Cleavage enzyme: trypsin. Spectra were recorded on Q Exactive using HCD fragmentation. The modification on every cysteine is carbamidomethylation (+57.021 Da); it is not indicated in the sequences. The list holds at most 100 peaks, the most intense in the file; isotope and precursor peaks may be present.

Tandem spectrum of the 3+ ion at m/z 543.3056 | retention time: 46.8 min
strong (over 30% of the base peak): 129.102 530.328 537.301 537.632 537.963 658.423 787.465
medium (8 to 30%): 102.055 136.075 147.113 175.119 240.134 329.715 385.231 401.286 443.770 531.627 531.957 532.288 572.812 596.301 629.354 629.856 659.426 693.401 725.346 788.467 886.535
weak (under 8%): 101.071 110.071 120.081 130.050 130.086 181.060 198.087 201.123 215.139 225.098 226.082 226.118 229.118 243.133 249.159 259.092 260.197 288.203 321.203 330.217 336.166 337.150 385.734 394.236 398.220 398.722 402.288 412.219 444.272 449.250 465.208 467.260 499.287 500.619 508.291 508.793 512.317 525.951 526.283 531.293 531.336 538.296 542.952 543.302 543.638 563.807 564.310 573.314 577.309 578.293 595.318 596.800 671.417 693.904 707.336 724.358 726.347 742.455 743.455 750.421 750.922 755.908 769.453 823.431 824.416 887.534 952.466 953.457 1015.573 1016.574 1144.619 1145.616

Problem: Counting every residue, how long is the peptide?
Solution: It contains 13 residues.

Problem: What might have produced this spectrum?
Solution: {"QNKLEQ[Deamidated]VEKELLR": 0.99}

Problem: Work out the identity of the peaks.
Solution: 175.119 = y1+, 288.203 = y2+, 401.286 = y3+, 530.328 = y4+, 658.423 = y5+, 329.715 = y5++, 787.465 = y6+, 394.236 = y6++, 886.535 = y7+, 443.770 = y7++, 1015.573 = y8+, 508.291 = y8++, 1144.619 = y9+, 572.812 = y9++, 629.354 = y10++, 693.401 = y11++, 750.421 = y12++, 500.619 = y12+++, 512.317 = y4-H2O+, 321.203 = y5-NH3++, 769.453 = y6-H2O+, 385.231 = y6-H2O++, 499.287 = y8-H2O++, 563.807 = y9-H2O++, 225.098 = b2-H2O+, 226.082 = b2-NH3+, 467.260 = b4-NH3+, 595.318 = b5-H2O+, 596.301 = b5-NH3+, 724.358 = b6-H2O+, 725.346 = b6-NH3+, 823.431 = b7-H2O+, 824.416 = b7-NH3+, 412.219 = b7-H2O++, 952.466 = b8-H2O+, 953.457 = b8-NH3+, 101.071 = a1+, 537.301 = parent-H2O+++, 537.632 = parent-NH3+++, 543.302 = parent+++, 201.123 = internal Q[Deamidated]V-CO, 215.139 = internal LE-CO, 229.118 = internal Q[Deamidated]V, 243.133 = internal LE, 259.092 = internal EQ[Deamidated], 102.055 = Imm-E, 330.217 = y5++ isotope, 385.734 = y6-H2O++ isotope, 402.288 = y3+ isotope, 444.272 = y7++ isotope, 508.793 = y8++ isotope, 531.336 = y4+ isotope, 537.963 = parent-NH3+++ isotope, 538.296 = parent-NH3+++ 2nd isotope, 543.638 = parent+++ isotope, 564.310 = y9-H2O++ isotope, 573.314 = y9++ isotope, 629.856 = y10++ isotope, 659.426 = y5+ isotope, 693.904 = y11++ isotope, 726.347 = b6-NH3+ isotope, 750.922 = y12++ isotope, 788.467 = y6+ isotope, 887.534 = y7+ isotope, 1016.574 = y8+ isotope, 1145.616 = y9+ isotope